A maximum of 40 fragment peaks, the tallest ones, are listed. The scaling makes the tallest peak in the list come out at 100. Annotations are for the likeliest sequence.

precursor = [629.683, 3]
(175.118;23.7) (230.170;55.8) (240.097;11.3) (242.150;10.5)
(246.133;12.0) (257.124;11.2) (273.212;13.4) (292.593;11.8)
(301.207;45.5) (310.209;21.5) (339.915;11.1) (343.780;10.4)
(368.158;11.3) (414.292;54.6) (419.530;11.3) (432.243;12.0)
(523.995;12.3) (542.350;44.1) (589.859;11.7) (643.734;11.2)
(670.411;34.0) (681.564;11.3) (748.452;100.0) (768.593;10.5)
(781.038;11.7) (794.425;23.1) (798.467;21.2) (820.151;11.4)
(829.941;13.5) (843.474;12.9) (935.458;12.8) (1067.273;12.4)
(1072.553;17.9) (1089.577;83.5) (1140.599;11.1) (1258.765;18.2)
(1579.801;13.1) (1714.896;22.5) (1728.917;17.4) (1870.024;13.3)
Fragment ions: y1 +R = 175.118 | y3++ +SK(tmt) = 310.209 | y4 +E = 748.452 | y5++ +D = 432.243 | y7 +PE = 1089.577 | b1 +(tmt)-A = 301.207 | b2 +L = 414.292 | b3 +Q = 542.350 | b4 +Q = 670.411 | b5 +Q = 798.467 | y7-NH3 = 1072.553 | a1 = 273.212 | int(LQ) = 242.150 | int(QQ) = 257.124 | cleaved tag = 230.170
Candidate sequences:
  (tmt)-ALQQQPEDESK(tmt)R (very high, 99%)
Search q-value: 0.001 | Source protein: Signal recognition particle subunit SRP68 (SRP68, Q00004) | Location: 402-413 | Taxon: Canis lupus | Neutral mass: 1886.027 Da

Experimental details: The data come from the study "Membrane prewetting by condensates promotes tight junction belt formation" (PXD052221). The sample was prepared from Canis lupus familiaris. The proteins underwent trypsin digestion. Which instrument? Orbitrap Fusion Lumos.